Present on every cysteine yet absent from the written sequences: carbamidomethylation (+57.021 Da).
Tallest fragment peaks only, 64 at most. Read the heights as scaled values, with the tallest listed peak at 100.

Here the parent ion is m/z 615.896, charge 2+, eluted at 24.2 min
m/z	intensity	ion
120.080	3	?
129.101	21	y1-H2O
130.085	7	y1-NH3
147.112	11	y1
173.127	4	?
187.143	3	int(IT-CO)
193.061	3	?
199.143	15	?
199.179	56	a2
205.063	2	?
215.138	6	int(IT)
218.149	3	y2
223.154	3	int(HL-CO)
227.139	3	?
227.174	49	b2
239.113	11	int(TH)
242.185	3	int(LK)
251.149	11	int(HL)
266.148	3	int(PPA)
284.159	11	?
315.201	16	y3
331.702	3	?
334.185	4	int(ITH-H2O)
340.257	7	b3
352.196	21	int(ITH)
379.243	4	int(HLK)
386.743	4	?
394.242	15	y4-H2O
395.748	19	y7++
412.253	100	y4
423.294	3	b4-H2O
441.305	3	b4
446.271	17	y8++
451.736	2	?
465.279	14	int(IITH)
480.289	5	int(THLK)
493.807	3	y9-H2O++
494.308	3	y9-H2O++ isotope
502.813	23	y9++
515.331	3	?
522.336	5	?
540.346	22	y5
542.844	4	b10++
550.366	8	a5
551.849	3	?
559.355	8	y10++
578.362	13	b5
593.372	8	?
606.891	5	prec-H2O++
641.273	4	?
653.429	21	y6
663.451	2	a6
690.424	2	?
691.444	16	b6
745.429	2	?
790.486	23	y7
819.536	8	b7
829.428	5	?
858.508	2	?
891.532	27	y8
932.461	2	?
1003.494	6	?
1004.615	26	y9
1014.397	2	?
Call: IIITHLKPPAK
ID confidence: 99%
PTMs: none
Monoisotopic mass: 1229.7860 Da
Intensity explained: 87%
Bond coverage: 10 of 10
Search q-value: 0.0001
Species: Flavobacterium johnsoniae
Measured neutral mass: 1229.777 Da

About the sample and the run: Species of origin: Flavobacterium johnsoniae UW101. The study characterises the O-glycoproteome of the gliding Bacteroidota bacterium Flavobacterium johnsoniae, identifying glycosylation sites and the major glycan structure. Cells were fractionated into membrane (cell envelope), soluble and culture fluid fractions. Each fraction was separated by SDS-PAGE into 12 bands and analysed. Sample conditions: strain: UW101; material: soluble fraction; extract: SDS-PAGE gel bands, trypsin digest. The digestion used trypsin. Instrument used: Orbitrap Fusion Lumos.